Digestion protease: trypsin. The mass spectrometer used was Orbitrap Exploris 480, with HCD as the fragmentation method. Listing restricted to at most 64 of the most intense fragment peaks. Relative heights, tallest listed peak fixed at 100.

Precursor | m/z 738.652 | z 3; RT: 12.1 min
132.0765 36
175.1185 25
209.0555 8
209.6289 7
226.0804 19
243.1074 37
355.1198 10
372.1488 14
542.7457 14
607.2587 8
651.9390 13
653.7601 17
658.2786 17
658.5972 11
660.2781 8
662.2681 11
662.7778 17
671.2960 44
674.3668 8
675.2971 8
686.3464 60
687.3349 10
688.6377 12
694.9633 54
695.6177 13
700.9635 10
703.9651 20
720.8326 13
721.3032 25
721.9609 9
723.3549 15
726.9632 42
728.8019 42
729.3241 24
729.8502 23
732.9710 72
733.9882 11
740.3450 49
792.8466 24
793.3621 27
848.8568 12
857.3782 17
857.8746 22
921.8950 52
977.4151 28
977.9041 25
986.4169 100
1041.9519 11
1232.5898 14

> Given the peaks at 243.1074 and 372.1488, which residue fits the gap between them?
They sit 129.0414 apart, and that matches glutamate (E) (residue mass 129.0426).

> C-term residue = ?
R (arginine).

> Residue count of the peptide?
The peptide has 17 residues.

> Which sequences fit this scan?
NQEEEKDQEMNYEESRR (0.99)

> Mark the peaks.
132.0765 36 n/a
175.1185 25 y1
209.0555 8 n/a
209.6289 7 y3^2+
226.0804 19 b2-NH3
243.1074 37 b2
355.1198 10 b3-NH3
372.1488 14 b3
542.7457 14 y8^2+
607.2587 8 y9^2+
651.9390 13 n/a
653.7601 17 n/a
658.2786 17 n/a
658.5972 11 n/a
660.2781 8 n/a
662.2681 11 n/a
662.7778 17 y10-NH3^2+
671.2960 44 y10^2+
674.3668 8 n/a
675.2971 8 n/a
686.3464 60 n/a
687.3349 10 n/a
688.6377 12 n/a
694.9633 54 n/a
695.6177 13 n/a
700.9635 10 n/a
703.9651 20 n/a
720.8326 13 n/a
721.3032 25 n/a
721.9609 9 n/a
723.3549 15 n/a
726.9632 42 n/a
728.8019 42 y11^2+
729.3241 24 n/a
729.8502 23 n/a
732.9710 72 precursor-NH3^3+
733.9882 11 n/a
740.3450 49 n/a
792.8466 24 y12^2+
793.3621 27 n/a
848.8568 12 y13-NH3^2+
857.3782 17 y13^2+
857.8746 22 y13^2+ 13C
921.8950 52 y14^2+
977.4151 28 y15-H2O^2+
977.9041 25 y15-NH3^2+
986.4169 100 y15^2+
1041.9519 11 y16-NH3^2+
1232.5898 14 n/a

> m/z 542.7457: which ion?
At m/z 542.7457: y8^2+, corresponding to the last 8 residues (MNYEESRR), charge 2+.

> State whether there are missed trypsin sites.
The missed-cleavage count is 2, with no cut after K6 and R16.